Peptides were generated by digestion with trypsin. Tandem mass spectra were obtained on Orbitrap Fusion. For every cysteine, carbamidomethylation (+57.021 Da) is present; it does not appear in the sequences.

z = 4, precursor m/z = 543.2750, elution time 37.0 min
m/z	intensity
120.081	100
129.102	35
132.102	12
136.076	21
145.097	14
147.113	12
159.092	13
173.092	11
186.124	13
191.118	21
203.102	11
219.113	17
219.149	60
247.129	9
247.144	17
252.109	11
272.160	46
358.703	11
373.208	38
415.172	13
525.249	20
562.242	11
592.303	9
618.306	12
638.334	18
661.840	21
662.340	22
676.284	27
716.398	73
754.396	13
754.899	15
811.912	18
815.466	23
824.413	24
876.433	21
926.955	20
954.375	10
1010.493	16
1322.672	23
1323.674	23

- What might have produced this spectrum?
  VFATEDGKPSKWWLCFAK
Confidence: near certain
Next best: none close

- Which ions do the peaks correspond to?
  Imm-F: 120.081
y1-H2O+: 129.102
int. AT-CO: 145.097
y1+: 147.113
Imm-W: 159.092
int. AT: 173.092
int. GK: 186.124
int. FA-CO: 191.118
int. FA: 219.113
a2+: 219.149
b2+: 247.144
y4+: 525.249
y15+++: 618.306
y5+: 638.334
y10++: 661.840
y10++ iso1: 662.340
y12++: 754.396
y12++ iso1: 754.899
y13++: 811.912
y6+: 824.413
y14++: 876.433
y15++: 926.955
y7+: 1010.493
y10+: 1322.672
y10+ iso1: 1323.674

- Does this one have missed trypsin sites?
  missed=1; after K11.